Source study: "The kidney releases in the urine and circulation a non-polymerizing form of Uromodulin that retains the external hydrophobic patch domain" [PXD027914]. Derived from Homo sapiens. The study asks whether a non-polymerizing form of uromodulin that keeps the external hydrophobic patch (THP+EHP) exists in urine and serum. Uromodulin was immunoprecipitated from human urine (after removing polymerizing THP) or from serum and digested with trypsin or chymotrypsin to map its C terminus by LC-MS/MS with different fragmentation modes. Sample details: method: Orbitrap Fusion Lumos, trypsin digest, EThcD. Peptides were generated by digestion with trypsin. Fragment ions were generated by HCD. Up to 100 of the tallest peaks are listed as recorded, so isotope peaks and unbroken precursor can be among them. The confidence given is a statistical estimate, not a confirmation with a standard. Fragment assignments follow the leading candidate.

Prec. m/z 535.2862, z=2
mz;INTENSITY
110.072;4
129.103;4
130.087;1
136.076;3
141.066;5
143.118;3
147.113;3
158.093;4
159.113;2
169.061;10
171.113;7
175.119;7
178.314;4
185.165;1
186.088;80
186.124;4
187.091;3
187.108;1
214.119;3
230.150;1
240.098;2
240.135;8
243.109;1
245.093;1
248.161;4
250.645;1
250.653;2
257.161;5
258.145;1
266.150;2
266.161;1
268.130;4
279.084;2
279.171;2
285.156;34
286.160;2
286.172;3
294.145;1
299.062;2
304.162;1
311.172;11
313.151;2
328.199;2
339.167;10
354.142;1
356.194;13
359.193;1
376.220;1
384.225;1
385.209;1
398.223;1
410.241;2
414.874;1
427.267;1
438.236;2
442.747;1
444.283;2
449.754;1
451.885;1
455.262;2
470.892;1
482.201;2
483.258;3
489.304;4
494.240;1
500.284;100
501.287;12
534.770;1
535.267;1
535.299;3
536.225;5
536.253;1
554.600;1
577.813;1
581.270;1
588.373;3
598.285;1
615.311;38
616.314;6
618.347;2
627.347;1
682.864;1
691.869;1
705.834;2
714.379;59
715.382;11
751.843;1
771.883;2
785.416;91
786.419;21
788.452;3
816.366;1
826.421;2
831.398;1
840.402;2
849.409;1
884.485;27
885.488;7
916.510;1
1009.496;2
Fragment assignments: 175.12 (y1); 304.16 (y2); 500.28 (y4); 615.31 (y5); 714.38 (y6); 785.42 (y7); 884.49 (y8); 442.75 (y8(2+)); 186.09 (b2); 285.16 (b3); 356.19 (b4); 455.26 (b5); 483.26 (y4-17); 598.29 (y5-17); 169.06 (b2-17); 268.13 (b3-17); 339.17 (b4-17); 438.24 (b5-17); 158.09 (a2); 257.16 (a3); 328.20 (a4); 427.27 (a5); 143.12 (VA-28 internal); 171.11 (VA internal); 186.12 (NV-28 internal); 214.12 (NV internal); 384.23 (NVAV internal); 385.21 (VAVD internal); 187.09 (b2 13C); 286.16 (b3 13C); 501.29 (y4 13C); 616.31 (y5 13C); 715.38 (y6 13C); 786.42 (y7 13C); 885.49 (y8 13C)
Likeliest peptide: ANVAVDPVER (prob. 99%)
Mods: none | Bonds covered: 7 of 9 | Taxon: Homo sapiens | Neutral mass: 1068.558 Da | Termini: one end was not made by the enzyme